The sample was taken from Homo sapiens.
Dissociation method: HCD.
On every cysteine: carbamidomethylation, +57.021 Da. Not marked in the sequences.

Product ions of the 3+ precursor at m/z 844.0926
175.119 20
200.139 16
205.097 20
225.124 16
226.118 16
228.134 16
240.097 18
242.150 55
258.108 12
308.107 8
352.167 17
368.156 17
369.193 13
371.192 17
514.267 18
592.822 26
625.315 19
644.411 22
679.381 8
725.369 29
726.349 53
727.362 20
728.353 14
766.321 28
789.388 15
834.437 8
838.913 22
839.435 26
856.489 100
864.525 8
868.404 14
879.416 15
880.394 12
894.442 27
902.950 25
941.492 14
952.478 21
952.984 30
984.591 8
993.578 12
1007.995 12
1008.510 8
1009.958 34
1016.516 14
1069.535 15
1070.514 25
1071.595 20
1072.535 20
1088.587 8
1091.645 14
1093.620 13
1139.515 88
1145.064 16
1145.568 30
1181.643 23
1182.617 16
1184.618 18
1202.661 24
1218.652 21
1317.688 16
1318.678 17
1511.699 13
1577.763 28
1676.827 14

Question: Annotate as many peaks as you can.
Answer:
175.119  y1
225.124  b2-NH3
242.150  b2
371.192  b3
592.822  y11-H2O 2+
644.411  y6
789.388  y14 2+
838.913  y15 2+
856.489  y8
894.442  y16-NH3 2+
902.950  y16 2+
952.478  y17 2+
952.984  y17 2+ isotope
984.591  y9
1007.995  y18-NH3 2+
1016.516  y18 2+
1145.064  y20 2+
1145.568  y20 2+ isotope
1202.661  y11
1317.688  y12
1577.763  y14
1676.827  y15

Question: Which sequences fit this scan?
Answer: LQEQQVQVEMDMSKPDLTAALR
Assignment confidence: very strong
Next best: -

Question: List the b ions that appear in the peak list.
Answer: b2 and b3.

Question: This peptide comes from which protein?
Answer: Desmin (DES, P17661), residues 254 to 275.